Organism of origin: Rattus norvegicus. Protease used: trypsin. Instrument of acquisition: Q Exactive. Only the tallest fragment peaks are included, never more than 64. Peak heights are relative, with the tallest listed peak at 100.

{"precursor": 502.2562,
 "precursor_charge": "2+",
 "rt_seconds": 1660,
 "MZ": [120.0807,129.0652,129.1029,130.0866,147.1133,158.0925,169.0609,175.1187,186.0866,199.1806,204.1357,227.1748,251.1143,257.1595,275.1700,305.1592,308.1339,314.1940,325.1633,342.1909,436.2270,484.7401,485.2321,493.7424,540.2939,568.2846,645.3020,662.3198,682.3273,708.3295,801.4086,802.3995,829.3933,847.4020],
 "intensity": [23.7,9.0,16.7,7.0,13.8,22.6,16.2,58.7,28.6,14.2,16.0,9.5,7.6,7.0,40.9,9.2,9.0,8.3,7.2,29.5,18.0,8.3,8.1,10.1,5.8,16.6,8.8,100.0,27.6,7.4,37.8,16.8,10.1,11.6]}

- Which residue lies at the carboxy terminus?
  R = arginine.

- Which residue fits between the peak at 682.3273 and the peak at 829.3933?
  Subtraction gives 147.0660, which matches the residue mass of phenylalanine (F) (147.0684).

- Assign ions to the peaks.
  y1 +R (175.1187) | y3 +NF (436.2270) | y5 +PE (662.3198) | b2 +GQ (186.0866) | b3 +R (342.1909) | b5 +PE (568.2846) | b6 +N (682.3273) | b7 +F (829.3933) | y2-NH3 (305.1592) | y5-NH3 (645.3020) | y6-NH3 (801.4086) | b2-NH3 (169.0609) | b3-NH3 (325.1633) | a2 (158.0925) | a3 (314.1940) | parent-NH3^2 (493.7424) | immonium F (120.0807)

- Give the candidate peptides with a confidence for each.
  GQRPENFR
Conf.: almost certain

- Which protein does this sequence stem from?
  Sigma intracellular receptor 2 (Tmem97, Q5U3Y7), residues 131 to 138.

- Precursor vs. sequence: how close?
  The computed m/z is 502.2570; the error is therefore -1.7 ppm.